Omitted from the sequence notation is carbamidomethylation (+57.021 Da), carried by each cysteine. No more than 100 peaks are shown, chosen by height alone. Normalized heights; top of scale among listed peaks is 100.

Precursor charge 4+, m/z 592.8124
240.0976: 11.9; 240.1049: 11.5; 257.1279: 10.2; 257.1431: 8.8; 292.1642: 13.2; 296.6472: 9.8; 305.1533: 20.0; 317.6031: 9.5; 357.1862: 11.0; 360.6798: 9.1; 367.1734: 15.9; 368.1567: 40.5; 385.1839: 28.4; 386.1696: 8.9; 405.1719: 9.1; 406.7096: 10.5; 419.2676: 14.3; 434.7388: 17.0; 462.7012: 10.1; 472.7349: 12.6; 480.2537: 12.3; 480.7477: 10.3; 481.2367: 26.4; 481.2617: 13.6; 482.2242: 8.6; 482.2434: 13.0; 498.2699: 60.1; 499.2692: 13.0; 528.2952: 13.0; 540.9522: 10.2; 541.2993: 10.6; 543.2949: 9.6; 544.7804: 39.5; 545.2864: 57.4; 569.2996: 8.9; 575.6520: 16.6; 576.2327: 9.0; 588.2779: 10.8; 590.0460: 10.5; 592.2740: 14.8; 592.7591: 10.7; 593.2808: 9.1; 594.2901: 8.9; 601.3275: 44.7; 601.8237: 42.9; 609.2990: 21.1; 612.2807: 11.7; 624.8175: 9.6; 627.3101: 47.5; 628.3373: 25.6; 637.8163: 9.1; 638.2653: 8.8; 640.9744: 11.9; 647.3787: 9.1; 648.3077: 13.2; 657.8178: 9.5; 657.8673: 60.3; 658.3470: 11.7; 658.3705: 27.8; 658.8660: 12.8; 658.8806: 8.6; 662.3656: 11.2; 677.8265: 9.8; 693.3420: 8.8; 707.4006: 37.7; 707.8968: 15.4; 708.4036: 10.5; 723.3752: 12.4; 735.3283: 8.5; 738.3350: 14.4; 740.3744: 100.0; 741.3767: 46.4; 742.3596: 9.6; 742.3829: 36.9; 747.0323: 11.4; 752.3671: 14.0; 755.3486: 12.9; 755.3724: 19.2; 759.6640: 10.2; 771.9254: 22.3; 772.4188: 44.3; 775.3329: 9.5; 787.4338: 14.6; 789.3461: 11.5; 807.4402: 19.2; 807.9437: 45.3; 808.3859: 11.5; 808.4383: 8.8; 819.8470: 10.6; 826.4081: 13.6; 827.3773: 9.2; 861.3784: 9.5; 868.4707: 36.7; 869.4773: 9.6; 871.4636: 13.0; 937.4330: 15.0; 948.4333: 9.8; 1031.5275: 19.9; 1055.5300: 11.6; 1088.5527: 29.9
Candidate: QQQLEQAEVLLGYKPDLHMK
Certainty: confident
Chemical formula: C105H170N28O32S | Calculated mass: 2367.2257 Da | Matched intensity: 58% | Backbone bonds with an ion: 14 of 19
Peak identities: 240.10: b(2)-NH3 | 257.13: b(2) | 292.16: int YK | 357.19: a(3) | 367.17: b(3)-H2O | 368.16: b(3)-NH3 | 385.18: b(3) | 434.74: y(7)++ | 480.25: b(4)-H2O | 481.24: b(4)-NH3 | 482.24: b(4)-NH3 isotope | 498.27: b(4) | 499.27: b(4) isotope | 528.30: y(4) | 544.78: y(9)++ | 601.33: y(10)++ | 601.82: y(10)++ isotope | 609.30: b(5)-H2O | 627.31: b(5) | 657.87: y(11)++ | 658.37: y(11)++ isotope | 658.87: y(11)++ 2nd isotope | 707.40: y(12)++ | 707.90: y(12)++ isotope | 708.40: y(12)++ 2nd isotope | 738.34: b(6)-NH3 | 740.37: y(6) | 741.38: y(6) isotope | 742.38: y(6) 2nd isotope | 755.37: b(6) | 771.93: y(13)++ | 807.44: y(14)++ | 808.39: b(7)-H2O | 826.41: b(7) | 868.47: y(7) | 869.48: y(7) isotope | 871.46: y(15)++ | 937.43: b(8)-H2O | 1031.53: y(8) | 1088.55: y(9)

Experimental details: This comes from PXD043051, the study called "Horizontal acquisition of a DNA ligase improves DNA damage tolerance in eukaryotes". Taxonomy: Adineta vaga. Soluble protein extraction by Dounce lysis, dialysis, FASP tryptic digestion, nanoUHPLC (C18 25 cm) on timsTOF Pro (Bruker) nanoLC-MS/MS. Sample conditions: material: whole animal soluble protein extract. The enzyme used for digestion was trypsin. Tandem mass spectra were obtained on timsTOF Pro.